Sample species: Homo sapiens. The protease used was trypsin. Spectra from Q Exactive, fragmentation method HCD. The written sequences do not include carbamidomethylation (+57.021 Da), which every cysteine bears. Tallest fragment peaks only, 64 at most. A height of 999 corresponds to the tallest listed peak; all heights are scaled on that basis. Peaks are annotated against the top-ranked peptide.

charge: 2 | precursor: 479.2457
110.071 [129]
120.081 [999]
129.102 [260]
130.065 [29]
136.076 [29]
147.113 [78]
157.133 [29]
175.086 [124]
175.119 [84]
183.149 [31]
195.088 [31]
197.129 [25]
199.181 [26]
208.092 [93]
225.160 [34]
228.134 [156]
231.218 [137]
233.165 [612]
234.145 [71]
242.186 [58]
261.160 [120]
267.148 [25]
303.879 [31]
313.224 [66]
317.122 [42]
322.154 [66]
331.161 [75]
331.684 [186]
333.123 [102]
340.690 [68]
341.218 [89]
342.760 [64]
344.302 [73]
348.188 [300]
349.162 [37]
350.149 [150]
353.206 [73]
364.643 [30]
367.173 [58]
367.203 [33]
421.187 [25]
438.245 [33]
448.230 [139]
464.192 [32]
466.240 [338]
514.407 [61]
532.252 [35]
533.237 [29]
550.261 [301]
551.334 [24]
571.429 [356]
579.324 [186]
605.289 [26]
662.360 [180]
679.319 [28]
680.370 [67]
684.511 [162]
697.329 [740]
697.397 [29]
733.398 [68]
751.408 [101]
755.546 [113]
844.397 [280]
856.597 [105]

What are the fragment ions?
147.113  y1 +K
234.145  y2 +S
348.188  y3 +N
550.261  y4 +W(ox)
697.329  y5 +F
844.397  y6 +F
261.160  b2 +LF
129.102  y1-H2O
331.161  y3-NH3
532.252  y4-H2O
533.237  y4-NH3
679.319  y5-H2O
233.165  a2
317.122  internal-W(ox)N
322.154  internal-FW(ox)-CO
350.149  internal-FW(ox)
464.192  internal-FW(ox)N
120.081  imm. F

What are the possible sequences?
* LFFW(ox)NSK (probable, 90%)